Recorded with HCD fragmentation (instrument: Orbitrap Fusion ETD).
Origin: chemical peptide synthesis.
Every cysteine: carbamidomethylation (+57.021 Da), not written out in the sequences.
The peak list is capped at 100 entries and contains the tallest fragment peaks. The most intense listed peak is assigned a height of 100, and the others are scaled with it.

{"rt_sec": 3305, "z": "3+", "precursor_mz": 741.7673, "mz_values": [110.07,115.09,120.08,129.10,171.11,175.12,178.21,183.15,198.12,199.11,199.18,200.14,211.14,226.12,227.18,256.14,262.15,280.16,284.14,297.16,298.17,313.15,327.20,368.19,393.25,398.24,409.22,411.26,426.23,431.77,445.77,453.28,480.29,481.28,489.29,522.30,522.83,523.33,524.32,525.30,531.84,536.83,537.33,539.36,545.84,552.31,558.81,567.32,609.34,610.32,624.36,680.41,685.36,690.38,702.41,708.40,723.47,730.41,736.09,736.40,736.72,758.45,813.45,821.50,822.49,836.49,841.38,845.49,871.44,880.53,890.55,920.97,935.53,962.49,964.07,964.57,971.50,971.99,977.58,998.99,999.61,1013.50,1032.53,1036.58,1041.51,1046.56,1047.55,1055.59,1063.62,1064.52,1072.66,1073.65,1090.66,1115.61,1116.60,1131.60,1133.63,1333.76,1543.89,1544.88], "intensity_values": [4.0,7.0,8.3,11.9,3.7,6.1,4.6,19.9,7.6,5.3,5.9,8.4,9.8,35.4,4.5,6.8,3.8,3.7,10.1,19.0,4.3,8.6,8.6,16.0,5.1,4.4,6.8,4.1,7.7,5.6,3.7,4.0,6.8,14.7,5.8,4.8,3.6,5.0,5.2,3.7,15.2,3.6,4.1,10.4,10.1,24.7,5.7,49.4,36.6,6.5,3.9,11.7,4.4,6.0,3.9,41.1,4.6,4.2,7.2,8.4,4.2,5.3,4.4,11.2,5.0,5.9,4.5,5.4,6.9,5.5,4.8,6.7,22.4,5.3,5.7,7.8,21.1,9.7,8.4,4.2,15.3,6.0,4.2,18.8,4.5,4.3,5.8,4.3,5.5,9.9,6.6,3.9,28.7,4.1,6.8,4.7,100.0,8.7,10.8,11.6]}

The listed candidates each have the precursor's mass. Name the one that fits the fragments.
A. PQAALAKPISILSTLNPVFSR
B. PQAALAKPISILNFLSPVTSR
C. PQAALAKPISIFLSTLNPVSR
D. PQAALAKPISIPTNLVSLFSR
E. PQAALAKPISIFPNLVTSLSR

D fits best. The number of matched b and y ions is 23 for A, 23 for B, 22 for C, 29 for D and 22 for E.

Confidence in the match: 99%
Matched peaks: 175.12 y1 +R, 262.15 y2 +S, 409.22 y3 +F, 522.30 y4 +L, 609.34 y5 +S, 708.40 y6 +V, 821.50 y7 +L, 935.53 y8 +N, 1036.58 y9 +T, 1133.63 y10 +P, 567.32 y10^2+, 1333.76 y12 +SI, 1543.89 y14 +PI, 836.49 y15^2+ +K, 964.07 y18^2+ +ALA, 1063.62 y20^2+ +QA, 226.12 b2 +PQ, 297.16 b3 +A, 368.19 b4 +A, 481.28 b5 +L, 552.31 b6 +A, 680.41 b7 +K, 890.55 b9 +PI, 445.77 b9^2+, 977.58 b10 +S, 489.29 b10^2+, 1090.66 b11 +I, 545.84 b11^2+, 758.45 b15^2+, 1115.61 y10-18, 1116.60 y10-17, 558.81 y10-17^2+, 480.29 b10-18^2+, 1072.66 b11-18, 1073.65 b11-17, 536.83 b11-18^2+, 537.33 b11-17^2+, 198.12 a2, 453.28 a5, 524.32 a6, 736.09 prec-17^3+, 171.11 int PT-28, 183.15 int PI-28, 199.11 int PT, 200.14 int AK, 211.14 int PI, 280.16 int PIS-18, 298.17 int PIS, 313.15 int PTN, 327.20 int NLV, 411.26 int PISI, 525.30 int PTNLV, 120.08 F immonium, 822.49 y7 13C, 964.57 y18^2+ 13C, 1544.88 y14 13C